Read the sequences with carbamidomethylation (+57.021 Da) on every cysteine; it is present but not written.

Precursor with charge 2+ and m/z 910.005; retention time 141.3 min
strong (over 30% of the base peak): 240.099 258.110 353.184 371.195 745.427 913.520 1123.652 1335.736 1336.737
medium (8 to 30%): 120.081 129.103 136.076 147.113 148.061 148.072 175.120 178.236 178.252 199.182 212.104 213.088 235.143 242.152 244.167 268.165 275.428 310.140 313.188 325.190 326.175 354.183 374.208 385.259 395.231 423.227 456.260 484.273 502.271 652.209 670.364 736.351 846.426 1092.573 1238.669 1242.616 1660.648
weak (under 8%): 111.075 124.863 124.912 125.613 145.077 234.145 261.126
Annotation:
- y1-H2O, 129.103
- imm(Y), 136.076
- y1, 147.113
- internal-PD, 213.088
- b2-H2O, 240.099
- internal-QL, 242.152
- y2, 244.167
- b2, 258.110
- internal-PY, 261.126
- internal-PDP, 310.140
- internal-LPD, 326.175
- b3-H2O, 353.184
- b3, 371.195
- internal-PYL, 374.208
- internal-LPDP, 423.227
- b4, 484.273
- internal-PYLQ, 502.271
- y6, 745.427
- y8, 913.520
- y10, 1123.652
- y11, 1238.669
- y12, 1335.736
- y12+i, 1336.737
Top candidate: EQLLPDPLPAPYLQPK (99%)
Modifications: none; Formula: C86H135N19O24; Calculated mass: 1817.9927 Da; Share of listed intensity explained: 73%; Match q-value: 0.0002; Source protein: Mitochondrial import inner membrane translocase subunit TIM50 (scpl-4, Q22647); Position in protein: 232-247; Taxon: Caenorhabditis elegans; Order not shown by the fragments: E1-Q2, P7-L8, P9-A10, P11-Q14

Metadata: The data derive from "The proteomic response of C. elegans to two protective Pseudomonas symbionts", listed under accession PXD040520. The material is from Caenorhabditis elegans. The study asks how two protective Pseudomonas isolates from the natural C. elegans microbiota change the host proteome. Wild-type worms were raised on peptone-free medium plates with lawns of P. lurida MYb11, P. fluorescens MYb115 or the control E. coli OP50, and were harvested as young adults, with four biological replicates per diet. For digestion, trypsin was used. MS instrument: Orbitrap Fusion Lumos | fragmentation: HCD.